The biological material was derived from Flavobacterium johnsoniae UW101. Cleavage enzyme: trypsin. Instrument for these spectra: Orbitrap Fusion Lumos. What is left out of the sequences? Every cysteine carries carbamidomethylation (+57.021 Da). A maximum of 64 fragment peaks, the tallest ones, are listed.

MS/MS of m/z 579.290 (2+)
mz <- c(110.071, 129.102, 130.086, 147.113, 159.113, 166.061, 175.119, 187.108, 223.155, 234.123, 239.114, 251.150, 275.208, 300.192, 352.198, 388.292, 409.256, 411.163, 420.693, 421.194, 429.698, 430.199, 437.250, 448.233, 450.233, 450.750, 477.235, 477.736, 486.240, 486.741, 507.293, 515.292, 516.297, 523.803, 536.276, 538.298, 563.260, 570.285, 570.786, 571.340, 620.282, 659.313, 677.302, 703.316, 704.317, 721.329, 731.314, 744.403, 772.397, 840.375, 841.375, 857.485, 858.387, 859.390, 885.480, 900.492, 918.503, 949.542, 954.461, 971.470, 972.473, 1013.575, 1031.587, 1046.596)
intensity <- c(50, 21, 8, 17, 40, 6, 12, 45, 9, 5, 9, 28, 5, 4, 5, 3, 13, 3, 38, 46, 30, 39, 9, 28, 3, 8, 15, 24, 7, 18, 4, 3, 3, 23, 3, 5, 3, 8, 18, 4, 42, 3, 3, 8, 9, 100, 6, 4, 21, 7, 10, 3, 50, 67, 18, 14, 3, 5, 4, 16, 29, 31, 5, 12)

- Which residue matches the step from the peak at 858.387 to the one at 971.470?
  With a residue mass of 113.084, leucine or isoleucine (L/I) matches the gap of 113.083.

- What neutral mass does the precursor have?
  It comes to 1156.565 Da, via (m/z − 1.00728) × 2.

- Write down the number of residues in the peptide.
  It contains 10 residues.

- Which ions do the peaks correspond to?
  175.119 (y1); 448.233 (y3); 563.260 (y4); 620.282 (y5); 721.329 (y6); 858.387 (y7); 429.698 (y7 2+); 971.470 (y8); 486.240 (y8 2+); 187.108 (b2); 300.192 (b3); 437.250 (b4); 538.298 (b5); 703.316 (y6-H2O); 840.375 (y7-H2O); 420.693 (y7-H2O 2+); 477.235 (y8-H2O 2+); 159.113 (a2); 409.256 (a4); 570.285 (parent-H2O 2+); 223.155 (internal LH-CO); 239.114 (internal HT); 251.150 (internal LH); 352.198 (internal LHT); 411.163 (internal HTGD); 110.071 (imm(H))

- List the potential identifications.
    SVLHTGDCLR 99%

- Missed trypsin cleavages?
  No, none.